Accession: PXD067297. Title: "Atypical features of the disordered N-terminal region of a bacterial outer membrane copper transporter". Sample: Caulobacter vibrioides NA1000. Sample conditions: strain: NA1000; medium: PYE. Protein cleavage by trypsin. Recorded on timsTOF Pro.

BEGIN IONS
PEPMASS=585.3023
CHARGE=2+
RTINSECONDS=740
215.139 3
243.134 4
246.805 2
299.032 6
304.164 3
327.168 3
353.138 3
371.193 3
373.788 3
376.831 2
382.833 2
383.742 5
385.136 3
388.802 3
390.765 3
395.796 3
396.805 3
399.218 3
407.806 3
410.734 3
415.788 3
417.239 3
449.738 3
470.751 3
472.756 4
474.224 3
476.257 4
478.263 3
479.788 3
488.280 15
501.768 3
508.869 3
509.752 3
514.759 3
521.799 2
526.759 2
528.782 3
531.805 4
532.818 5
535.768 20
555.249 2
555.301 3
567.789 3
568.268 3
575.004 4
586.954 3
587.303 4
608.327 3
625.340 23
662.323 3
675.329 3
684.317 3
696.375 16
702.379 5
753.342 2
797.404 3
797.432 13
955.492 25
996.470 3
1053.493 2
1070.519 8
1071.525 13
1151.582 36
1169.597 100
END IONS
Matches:
1. VDGTTAHAIER [0.65]
2. VDGTTAHALER [0.30]
These differ only by I and L, which have the same mass.
Measured neutral mass: 1168.590 Da
Assignments for the leading candidate: y2 304.164, y3 417.239, y4 488.280, y5 625.340, y6 696.375, y7 797.432, y7++ 399.218, y8++ 449.738, y9 955.492, y10 1070.519, y10++ 535.768, b5 474.224, b8 753.342, y5-NH3 608.327, y10-NH3 1053.493, y10-H2O++ 526.759